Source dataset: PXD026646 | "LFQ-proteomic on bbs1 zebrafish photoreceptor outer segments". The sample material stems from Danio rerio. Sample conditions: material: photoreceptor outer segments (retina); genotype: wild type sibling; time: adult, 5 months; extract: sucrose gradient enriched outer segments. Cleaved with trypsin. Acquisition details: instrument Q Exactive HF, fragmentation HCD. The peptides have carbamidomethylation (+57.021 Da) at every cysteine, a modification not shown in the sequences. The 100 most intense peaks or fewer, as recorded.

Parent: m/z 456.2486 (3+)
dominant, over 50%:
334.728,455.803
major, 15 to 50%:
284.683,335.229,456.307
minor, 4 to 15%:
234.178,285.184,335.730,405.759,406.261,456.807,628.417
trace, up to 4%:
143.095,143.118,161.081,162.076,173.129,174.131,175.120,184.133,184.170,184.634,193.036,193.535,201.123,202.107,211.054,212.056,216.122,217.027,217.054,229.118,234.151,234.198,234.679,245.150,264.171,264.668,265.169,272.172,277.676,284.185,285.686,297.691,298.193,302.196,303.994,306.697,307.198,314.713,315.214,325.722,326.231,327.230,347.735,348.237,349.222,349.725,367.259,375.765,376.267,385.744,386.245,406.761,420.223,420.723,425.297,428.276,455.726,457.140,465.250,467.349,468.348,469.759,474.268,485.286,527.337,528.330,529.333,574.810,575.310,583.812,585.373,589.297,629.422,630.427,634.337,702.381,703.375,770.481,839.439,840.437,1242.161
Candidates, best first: {"TVEVVHIDIADR": "90%"}
Chemical formula: C59H99N17O20 | Matched intensity: 3% | Bonds covered: 7 of 11 | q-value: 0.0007 | Source protein: Phosphatidylinositol transfer protein beta isoform (pitpnb, F1QRW4) | Residues: 135-146 | Neutral mass: 1365.724 Da
Annotated peaks:
173.129: a2
702.381: y6
589.297: y5
420.223: y7^2
201.123: b2
420.723: y7^2 M+1
839.439: y7
574.810: y10-18^2
583.812: y10^2
575.310: y10-18^2 M+1
175.120: y1
469.759: y8^2
840.437: y7 M+1
474.268: y4
174.131: a2 M+1